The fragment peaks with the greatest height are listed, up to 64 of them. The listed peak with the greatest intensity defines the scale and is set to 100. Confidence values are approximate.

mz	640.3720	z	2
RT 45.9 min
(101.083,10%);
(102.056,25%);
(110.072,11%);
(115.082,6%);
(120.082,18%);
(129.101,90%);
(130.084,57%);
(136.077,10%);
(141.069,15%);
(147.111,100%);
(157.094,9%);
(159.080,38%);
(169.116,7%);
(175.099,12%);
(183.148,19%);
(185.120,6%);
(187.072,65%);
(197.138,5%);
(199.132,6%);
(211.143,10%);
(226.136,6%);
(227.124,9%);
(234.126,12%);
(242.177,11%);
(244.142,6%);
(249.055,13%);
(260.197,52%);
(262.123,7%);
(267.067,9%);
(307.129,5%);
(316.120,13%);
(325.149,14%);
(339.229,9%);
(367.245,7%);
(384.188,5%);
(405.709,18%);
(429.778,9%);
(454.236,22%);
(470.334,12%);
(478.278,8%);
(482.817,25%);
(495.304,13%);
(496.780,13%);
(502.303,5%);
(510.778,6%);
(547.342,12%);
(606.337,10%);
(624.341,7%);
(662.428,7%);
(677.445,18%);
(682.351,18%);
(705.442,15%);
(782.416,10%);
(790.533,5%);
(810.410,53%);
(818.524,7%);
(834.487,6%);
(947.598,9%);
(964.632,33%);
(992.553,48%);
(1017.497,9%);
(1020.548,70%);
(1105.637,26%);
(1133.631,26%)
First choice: GEEPLRQPIIK, confident, 98%
Calculated monoisotopic mass: 1278.7296 Da
Mass error: -0.1 ppm
Matched intensity: 69%
Residues whose order the peaks leave open: G1-E2, P4-R6
Interpreted peaks: 147.111 is y_1, 129.101 is y_1-H2O, 1020.548 is b_9, 187.072 is b_2, 130.084 is y_1-NH3, 810.410 is b_7, 260.197 is y_2, 992.553 is a_9, 964.632 is y_8, 1105.637 is a_10, 1133.631 is b_10, 102.056 is imm(E), 482.817 is y_8(2+), 454.236 is b_8(2+), 183.148 is internal-PL-CO, 682.351 is b_6, 405.709 is b_7(2+), 705.442 is internal-PLRQPI, 495.304 is internal-PLRQ, 470.334 is y_4, 547.342 is y_9(2+), 211.143 is internal-PL, 782.416 is a_7, 947.598 is y_8-NH3, 367.245 is internal-PLR, 510.778 is b_9(2+)

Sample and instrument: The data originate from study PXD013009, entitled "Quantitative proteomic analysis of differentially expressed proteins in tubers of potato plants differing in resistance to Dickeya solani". Species sampled: Solanum tuberosum. Enzymatic digestion was performed using trypsin. Instrument for these spectra: Q Exactive.